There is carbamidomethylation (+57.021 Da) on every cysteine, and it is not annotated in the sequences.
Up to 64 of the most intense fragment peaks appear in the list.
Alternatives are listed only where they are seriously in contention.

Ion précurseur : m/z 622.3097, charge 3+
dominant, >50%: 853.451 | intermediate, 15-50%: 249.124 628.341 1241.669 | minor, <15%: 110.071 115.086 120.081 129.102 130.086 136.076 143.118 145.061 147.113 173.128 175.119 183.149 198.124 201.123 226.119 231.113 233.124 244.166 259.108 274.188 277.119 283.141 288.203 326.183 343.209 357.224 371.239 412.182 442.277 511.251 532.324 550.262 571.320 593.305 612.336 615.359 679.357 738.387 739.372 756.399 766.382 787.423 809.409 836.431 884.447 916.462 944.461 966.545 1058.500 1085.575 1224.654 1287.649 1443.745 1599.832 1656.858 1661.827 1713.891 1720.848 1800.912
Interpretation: SGGGVRPGFEGGQM[+15.9949]PLFR
Estimated confidence: probable
Chemical formula: C81H125N25O24S | Precursor mass error: +1.2 ppm | Explained intensity: 16% | Cleavages seen: 6 of 17
Identified fragments: 120.081 (immonium F), 145.061 (b2), 175.119 (y1), 249.124 (b6-NH3^2), 532.324 (y4), 615.359 (y5-CH4SO), 679.357 (y5), 916.462 (a10), 944.461 (b10), 1058.500 (b12), 1287.649 (y12-CH4SO), 1443.745 (y13-CH4SO), 1599.832 (y15-CH4SO), 1656.858 (y16-CH4SO), 1713.891 (y17-CH4SO), 1720.848 (y16)

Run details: enzyme=trypsin. Measurements were performed with Orbitrap Exploris 480 as the instrument.